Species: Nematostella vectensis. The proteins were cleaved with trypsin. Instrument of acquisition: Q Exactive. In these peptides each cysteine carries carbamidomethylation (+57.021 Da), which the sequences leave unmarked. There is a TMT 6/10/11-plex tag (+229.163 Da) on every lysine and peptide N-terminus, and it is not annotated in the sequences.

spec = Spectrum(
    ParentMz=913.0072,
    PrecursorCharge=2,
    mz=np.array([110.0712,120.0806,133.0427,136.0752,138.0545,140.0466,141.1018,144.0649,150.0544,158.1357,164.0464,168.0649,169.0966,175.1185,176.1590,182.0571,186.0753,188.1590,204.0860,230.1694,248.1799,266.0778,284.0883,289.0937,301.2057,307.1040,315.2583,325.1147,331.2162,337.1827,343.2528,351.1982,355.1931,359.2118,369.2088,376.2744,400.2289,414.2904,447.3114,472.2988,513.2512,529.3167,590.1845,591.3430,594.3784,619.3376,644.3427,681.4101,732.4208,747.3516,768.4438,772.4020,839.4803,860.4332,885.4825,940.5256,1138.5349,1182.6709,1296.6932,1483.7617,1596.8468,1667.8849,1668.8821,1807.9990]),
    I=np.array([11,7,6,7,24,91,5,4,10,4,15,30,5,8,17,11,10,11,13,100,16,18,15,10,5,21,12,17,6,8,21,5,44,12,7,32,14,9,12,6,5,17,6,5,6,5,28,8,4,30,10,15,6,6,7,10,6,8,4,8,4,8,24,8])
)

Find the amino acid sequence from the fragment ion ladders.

Precursor m/z 913.0072 at 2+ works out to 1824.000 Da neutral mass.

In the y series, reading runs from the C-terminus and begins at water plus a proton (19.018):
y1 376.2744: +357.2566 = K(+229.16)
y2 447.3114: +71.0370 = A
y3 594.3784: +147.0670 = F
y4 681.4101: +87.0317 = S
y5 768.4438: +87.0337 = S
y6 839.4803: +71.0365 = A
y7 940.5256: +101.0453 = T
y 1296.6932: +356.1676 = residues left unassigned
Taking the last y ion from MH+ leaves 528.31 = perhaps L/I + W, after taking off the terminal +229.16 (order unknown)

b ions: N-terminus first, starting mass one proton (1.007):
b1 343.2528: +342.2455 = L/I with the terminal +229.16
b2 414.2904: +71.0376 = A
b3 529.3167: +115.0263 = D
b4 644.3427: +115.0260 = D
b5 772.4020: +128.0593 = Q
b6 885.4825: +113.0805 = L/I

Spectrum assigned to IADDQITASSFAK (calc. 1824.003 Da). These steps cannot tell L from I.

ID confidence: confident
Peak assignments: 376.2744 is y1+ | 447.3114 is y2+ | 594.3784 is y3+ | 681.4101 is y4+ | 768.4438 is y5+ | 839.4803 is y6+ | 940.5256 is y7+ | 591.3430 is y9++ | 1296.6932 is y10+ | 343.2528 is b1+ | 414.2904 is b2+ | 529.3167 is b3+ | 644.3427 is b4+ | 772.4020 is b5+ | 885.4825 is b6+ | 315.2583 is a1+ | 120.0806 is imm(F) | 230.1694 is cleaved tag